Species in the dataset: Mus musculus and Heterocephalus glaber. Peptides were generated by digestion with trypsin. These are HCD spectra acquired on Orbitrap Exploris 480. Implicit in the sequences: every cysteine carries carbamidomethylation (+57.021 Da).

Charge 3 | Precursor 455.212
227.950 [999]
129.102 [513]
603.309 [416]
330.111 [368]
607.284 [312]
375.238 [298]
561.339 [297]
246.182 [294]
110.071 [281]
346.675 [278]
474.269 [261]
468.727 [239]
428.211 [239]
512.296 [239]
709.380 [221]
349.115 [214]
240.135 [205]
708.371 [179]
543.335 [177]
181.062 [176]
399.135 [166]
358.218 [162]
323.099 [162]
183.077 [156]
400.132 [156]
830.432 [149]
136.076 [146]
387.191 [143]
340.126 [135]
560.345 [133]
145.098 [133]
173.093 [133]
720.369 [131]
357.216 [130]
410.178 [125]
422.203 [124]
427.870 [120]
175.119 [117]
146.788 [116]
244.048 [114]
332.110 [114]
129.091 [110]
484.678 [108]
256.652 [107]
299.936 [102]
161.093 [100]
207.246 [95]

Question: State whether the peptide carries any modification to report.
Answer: Yes. Mods: oxidation on M7.

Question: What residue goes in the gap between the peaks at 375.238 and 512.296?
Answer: The two peaks differ by 137.058; this matches histidine (H), residue mass 137.059.

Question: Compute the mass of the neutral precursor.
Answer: 1362.614 Da, from (m/z − 1.00728) × 3.

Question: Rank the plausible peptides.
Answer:
* QNNAYNM[Oxidation]HSIR (98%)

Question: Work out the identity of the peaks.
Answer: y(1)+ = 175.119, y(3)+ = 375.238, y(4)+ = 512.296, y(4)++ = 256.652, y(6)++ = 387.191, y(7)++ = 468.727, y(6)-CH4SO+ = 709.380, b(3)-NH3+ = 340.126, b(4)-H2O+ = 410.178, Imm-H = 110.071, Imm-Y = 136.076

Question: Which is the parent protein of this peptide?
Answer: Serine/threonine-protein phosphatase 2A 56 kDa regulatory subunit alpha isoform (Ppp2r5a, Q6PD03, Mus musculus), residues 470 to 480.

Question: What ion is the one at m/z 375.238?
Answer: Identity of m/z 375.238: y(3)+ - the last 3 residues (SIR), charge 1+.

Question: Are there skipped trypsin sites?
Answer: Count: 0.

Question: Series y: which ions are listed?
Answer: y1, y3, y4, y6 and y7.